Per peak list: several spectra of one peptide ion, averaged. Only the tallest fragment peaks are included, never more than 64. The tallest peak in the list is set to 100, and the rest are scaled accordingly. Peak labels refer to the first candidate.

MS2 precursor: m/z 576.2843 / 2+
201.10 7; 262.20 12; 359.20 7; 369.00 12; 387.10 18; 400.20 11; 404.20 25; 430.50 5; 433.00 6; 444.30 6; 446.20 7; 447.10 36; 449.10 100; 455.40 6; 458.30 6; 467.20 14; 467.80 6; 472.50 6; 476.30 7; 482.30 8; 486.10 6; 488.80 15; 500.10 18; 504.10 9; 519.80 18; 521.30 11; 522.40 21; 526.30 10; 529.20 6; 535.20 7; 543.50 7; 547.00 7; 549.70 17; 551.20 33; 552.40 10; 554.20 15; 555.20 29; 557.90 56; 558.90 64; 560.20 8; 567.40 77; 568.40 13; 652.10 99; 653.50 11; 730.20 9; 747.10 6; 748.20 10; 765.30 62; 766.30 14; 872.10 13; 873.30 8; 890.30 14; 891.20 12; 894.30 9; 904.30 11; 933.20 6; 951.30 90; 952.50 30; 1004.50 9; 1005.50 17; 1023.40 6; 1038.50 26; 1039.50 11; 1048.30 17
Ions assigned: 262.20 (y2+); 404.20 (y4+); 551.20 (y5+); 652.10 (y6+); 765.30 (y7+); 894.30 (y8+); 951.30 (y9+); 476.30 (y9++); 1038.50 (y10+); 519.80 (y10++); 201.10 (b2+); 387.10 (b4+); 500.10 (b5+); 748.20 (b7+); 890.30 (b9+); 1005.50 (b10+); 369.00 (b4-H2O+); 482.30 (b5-H2O+); 730.20 (b7-H2O+); 359.20 (a4+); 567.40 (prec-H2O++); 766.30 (y7+ M+1); 1039.50 (y10+ M+1)
Candidate peptides:
1. LSGELTM[+15.9949]AADK [99%]
Modifications: oxidation on M7
Molecular formula: C47H82N12O19S
Calculated monoisotopic mass: 1150.5540 Da
Backbone bonds with an ion: 9 of 10

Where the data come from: In terms of species, the sample is from Escherichia coli. Fragment ions were generated by CID. Fragment masses are of low resolution, good to about 0.5 m/z.